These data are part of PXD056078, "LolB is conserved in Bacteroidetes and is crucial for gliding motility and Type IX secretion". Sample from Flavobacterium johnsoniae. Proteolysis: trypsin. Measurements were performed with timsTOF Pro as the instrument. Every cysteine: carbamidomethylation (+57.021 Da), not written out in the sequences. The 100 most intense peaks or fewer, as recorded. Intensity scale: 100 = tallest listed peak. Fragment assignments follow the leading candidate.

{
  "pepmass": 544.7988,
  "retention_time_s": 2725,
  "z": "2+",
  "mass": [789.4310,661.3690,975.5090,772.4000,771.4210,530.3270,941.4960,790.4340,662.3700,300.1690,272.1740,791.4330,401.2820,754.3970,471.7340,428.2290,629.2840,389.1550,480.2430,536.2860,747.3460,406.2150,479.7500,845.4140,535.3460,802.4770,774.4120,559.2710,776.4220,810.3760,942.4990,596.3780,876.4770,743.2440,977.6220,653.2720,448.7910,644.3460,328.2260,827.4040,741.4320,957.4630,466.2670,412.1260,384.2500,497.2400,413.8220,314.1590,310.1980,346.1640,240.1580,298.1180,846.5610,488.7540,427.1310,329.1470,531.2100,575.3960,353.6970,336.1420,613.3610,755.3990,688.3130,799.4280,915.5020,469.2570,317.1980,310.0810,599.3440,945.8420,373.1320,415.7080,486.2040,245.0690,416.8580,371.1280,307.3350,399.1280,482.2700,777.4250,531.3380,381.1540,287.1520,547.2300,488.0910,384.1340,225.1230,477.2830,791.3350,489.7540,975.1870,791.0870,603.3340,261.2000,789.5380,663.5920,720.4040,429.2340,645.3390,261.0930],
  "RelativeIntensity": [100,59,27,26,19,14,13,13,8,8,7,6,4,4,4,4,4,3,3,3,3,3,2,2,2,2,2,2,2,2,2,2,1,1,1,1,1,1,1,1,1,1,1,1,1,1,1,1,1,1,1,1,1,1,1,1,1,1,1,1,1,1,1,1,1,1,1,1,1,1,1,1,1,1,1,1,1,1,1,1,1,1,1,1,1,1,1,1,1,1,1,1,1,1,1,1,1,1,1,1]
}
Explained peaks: 401.2820 -> y3 +LLR | 530.3270 -> y4 +E | 661.3690 -> y5 +M | 789.4310 -> y6 +Q | 975.5090 -> y7 +W | 300.1690 -> b2 +LW | 428.2290 -> b3 +Q | 559.2710 -> b4 +M | 688.3130 -> b5 +E | 644.3460 -> y5-NH3 | 771.4210 -> y6-H2O | 772.4000 -> y6-NH3 | 479.7500 -> y7-NH3++ | 272.1740 -> a2 | 536.2860 -> p-NH3++ | 429.2340 -> b3 13C | 662.3700 -> y5 13C | 790.4340 -> y6 13C | 791.4330 -> y6 13C2
Candidate peptides:
1) LWQMELLR (confidence 99%)
Mods: none; Molecular formula: C50H81N13O12S; Calculated mass: 1087.5848 Da; Precursor error: -1.6 ppm; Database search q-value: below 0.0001; Precursor neutral mass: 1087.583 Da